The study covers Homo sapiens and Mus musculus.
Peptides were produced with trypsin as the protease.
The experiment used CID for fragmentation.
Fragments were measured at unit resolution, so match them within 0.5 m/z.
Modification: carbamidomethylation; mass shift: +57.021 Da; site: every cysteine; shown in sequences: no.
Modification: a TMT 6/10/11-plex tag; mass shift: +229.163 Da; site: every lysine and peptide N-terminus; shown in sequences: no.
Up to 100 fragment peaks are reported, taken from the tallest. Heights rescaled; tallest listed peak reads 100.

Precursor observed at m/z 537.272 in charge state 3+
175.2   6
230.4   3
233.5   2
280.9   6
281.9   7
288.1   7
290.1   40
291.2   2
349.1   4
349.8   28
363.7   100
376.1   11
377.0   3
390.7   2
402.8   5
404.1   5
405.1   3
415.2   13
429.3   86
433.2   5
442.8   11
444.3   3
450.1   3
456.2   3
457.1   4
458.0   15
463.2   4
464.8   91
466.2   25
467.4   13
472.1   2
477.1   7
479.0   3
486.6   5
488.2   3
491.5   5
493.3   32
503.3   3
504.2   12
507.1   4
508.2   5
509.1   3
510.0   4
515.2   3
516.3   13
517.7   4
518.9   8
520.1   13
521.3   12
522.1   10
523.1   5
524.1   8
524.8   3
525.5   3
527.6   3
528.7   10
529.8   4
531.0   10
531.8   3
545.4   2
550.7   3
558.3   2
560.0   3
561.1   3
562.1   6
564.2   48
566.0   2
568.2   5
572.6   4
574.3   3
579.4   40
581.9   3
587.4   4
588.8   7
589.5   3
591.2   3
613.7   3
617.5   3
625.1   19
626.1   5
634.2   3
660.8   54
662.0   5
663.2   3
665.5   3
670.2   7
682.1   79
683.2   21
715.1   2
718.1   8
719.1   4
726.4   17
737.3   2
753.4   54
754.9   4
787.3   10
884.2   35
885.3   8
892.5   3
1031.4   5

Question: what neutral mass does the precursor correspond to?
Neutral mass: 1608.794 Da; formula: (m/z − 1.00728) × 3.

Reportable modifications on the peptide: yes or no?
No modifications to list.

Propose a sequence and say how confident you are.
#1 VHLFMAGGYDDR | 99%

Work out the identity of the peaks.
290.1 y_2, 568.2 y_4, 625.1 y_5, 682.1 y_6, 753.4 y_7, 884.2 y_8, 442.8 y_8^2+, 1031.4 y_9, 516.3 y_9^2+, 466.2 b_2, 579.4 b_3, 726.4 b_4, 363.7 b_4^2+, 429.3 b_5^2+, 464.8 b_6^2+, 493.3 b_7^2+, 660.8 b_10^2+, 718.1 b_11^2+, 626.1 y_5 M+1, 683.2 y_6 M+1, 885.3 y_8 M+1

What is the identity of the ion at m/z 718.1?
The peak at m/z 718.1 belongs to b_11^2+, i.e. the first 11 residues (VHLFMAGGYDD), charge 2+.